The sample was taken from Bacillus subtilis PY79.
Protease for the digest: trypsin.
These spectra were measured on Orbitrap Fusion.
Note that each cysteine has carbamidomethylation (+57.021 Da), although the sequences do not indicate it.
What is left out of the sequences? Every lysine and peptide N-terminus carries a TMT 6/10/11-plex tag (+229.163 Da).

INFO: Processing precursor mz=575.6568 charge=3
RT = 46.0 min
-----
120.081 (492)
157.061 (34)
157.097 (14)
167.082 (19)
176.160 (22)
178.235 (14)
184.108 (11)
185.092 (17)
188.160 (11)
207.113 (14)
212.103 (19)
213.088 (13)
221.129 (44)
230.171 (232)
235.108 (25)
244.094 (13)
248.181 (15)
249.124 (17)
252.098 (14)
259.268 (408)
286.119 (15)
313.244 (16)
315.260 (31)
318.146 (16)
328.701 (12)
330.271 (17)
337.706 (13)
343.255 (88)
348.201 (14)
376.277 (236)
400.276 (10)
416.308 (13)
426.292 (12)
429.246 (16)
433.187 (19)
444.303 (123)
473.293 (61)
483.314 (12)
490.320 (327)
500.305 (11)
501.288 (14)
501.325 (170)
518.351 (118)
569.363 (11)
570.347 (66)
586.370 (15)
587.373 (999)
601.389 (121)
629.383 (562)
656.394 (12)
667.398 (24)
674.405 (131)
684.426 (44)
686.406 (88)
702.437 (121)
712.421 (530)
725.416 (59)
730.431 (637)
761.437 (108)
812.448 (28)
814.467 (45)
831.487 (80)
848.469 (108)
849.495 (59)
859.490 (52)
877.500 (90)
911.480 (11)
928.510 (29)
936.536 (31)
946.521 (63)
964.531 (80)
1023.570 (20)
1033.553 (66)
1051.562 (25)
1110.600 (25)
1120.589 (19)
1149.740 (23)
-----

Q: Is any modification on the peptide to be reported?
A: No, none to report.

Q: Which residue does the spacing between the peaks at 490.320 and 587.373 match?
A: The step is 97.053; proline (P) has residue mass 97.053 and matches it.

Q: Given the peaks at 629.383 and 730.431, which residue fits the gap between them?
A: A difference of 101.048 is observed; it matches threonine (T), residue mass 101.048.

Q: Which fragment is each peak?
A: y1 (376.277); y2 (490.320); y3 (587.373); y4 (674.405); y4 2+ (337.706); y5 (761.437); y6 (848.469); b1 (343.255); b2 (444.303); b3 (501.325); b4 (629.383); b5 (730.431); b6 (877.500); b7 (964.531); b8 (1051.562); y2-NH3 (473.293); y3-H2O (569.363); y3-NH3 (570.347); y4-H2O (656.394); y4-H2O 2+ (328.701); b2-H2O (426.292); b3-H2O (483.314); b5-H2O (712.421); b6-H2O (859.490); b7-H2O (946.521); b8-H2O (1033.553); b9-H2O (1120.589); a1 (315.260); a2 (416.308); a4 (601.389); a5 (702.437); a7 (936.536); a8 (1023.570); int SP-CO (157.097); int SP-H2O (167.082); int PN-CO (184.108); int SP (185.092); int FS-CO (207.113); int PN (212.103); int TF-CO (221.129); int FS (235.108); int TF (249.124); imm. F (120.081); intact tag (230.171)

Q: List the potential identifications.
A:
1. LTGQTFSSSPNK (99%)

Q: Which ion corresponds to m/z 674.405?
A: Peak m/z 674.405 -> y4: the last 4 residues (SPNK), charge 1+.